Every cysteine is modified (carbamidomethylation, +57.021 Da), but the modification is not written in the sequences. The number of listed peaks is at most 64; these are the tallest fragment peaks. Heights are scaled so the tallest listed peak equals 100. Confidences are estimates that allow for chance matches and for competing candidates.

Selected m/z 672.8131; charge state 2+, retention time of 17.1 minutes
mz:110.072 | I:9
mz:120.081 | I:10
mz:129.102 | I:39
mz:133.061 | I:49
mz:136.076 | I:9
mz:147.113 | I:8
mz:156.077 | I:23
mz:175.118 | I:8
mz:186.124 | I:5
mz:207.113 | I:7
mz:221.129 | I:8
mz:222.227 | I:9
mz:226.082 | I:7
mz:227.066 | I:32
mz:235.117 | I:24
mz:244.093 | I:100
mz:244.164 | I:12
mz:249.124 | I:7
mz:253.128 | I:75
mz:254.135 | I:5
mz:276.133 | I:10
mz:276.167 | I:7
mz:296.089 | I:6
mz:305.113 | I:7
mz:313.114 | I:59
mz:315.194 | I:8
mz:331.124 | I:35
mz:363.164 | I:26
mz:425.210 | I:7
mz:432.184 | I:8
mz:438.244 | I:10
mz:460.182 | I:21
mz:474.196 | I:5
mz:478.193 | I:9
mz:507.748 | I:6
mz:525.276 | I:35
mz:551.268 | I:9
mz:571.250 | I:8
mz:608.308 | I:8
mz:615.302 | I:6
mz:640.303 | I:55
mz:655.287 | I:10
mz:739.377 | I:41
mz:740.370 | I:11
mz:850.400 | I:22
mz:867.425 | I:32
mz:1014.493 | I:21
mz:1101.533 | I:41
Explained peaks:
y1+	156.08
y2+	253.13
y4+	438.24
y5+	525.28
y6+	640.30
y7+	739.38
y8+	867.43
y9+	1014.49
y9++	507.75
y10+	1101.53
y10++	551.27
y11++	615.30
b2+	244.09
b3+	331.12
b4+	478.19
y2-H2O+	235.12
y8-NH3+	850.40
y8-H2O++	425.21
b2-H2O+	226.08
b2-NH3+	227.07
b3-H2O+	313.11
b4-H2O+	460.18
int GK	186.12
int FQ	276.13
int QSF	363.16
H immonium	110.07
F immonium	120.08
Peptide call: DQSFQVDSGKPH, probability 99%
Precursor mass error: +0.8 ppm
Bonds covered: 10 of 11
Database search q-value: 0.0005
Species: Psylliodes chrysocephalus
Precursor neutral mass: 1343.612 Da
Order not shown by the fragments: G9-K10

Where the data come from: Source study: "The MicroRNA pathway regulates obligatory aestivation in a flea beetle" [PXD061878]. The sample was sourced from Psylliodes chrysocephalus. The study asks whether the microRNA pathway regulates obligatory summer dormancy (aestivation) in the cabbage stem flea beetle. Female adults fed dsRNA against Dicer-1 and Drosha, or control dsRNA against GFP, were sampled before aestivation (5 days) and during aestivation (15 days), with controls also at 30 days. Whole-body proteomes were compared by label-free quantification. Sample details: material: whole body, adult females (pool of 4). The digestion used trypsin. Instrument: Q Exactive, HCD.